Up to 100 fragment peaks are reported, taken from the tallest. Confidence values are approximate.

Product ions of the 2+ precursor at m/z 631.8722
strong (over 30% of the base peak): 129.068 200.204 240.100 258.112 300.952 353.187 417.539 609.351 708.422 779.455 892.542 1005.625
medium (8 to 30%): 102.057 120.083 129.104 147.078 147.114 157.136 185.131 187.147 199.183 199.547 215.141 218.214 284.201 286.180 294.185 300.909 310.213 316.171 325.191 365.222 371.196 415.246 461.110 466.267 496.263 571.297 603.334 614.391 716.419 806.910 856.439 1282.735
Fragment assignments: 147.114 [y_1]; 294.185 [y_2]; 365.222 [y_3]; 496.263 [y_4]; 609.351 [y_5]; 708.422 [y_6]; 779.455 [y_7]; 892.542 [y_8]; 1005.625 [y_9]; 258.112 [b_2]; 371.196 [b_3]; 129.104 [y_1-H2O]; 240.100 [b_2-H2O]; 353.187 [b_3-H2O]; 466.267 [b_4-H2O]; 102.057 [a_1]; 157.136 [internal LA-CO]; 185.131 [internal LA]; 284.201 [internal LAV]; 316.171 [internal LMA]; 120.083 [Imm-F]
Candidate peptides: {"EQLLAVLMAFK": 0.99}
Modified residues: none
Chemical formula: C59H99N13O15S
Calculated mass: 1261.7104 Da
Precursor mass error: +15.4 ppm
Explained intensity: 61%
Cleavages seen: 9 of 10
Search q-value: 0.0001
Neutral mass: 1261.730 Da
Order taken from the database: E1-Q2

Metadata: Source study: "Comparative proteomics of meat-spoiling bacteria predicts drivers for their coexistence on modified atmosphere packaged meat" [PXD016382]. Conditions of this sample: material: bacterial cells; medium: meat simulation medium; time: exponential growth phase. The digestion used trypsin. Mass spectrometer Q Exactive HF-X, fragmentation HCD.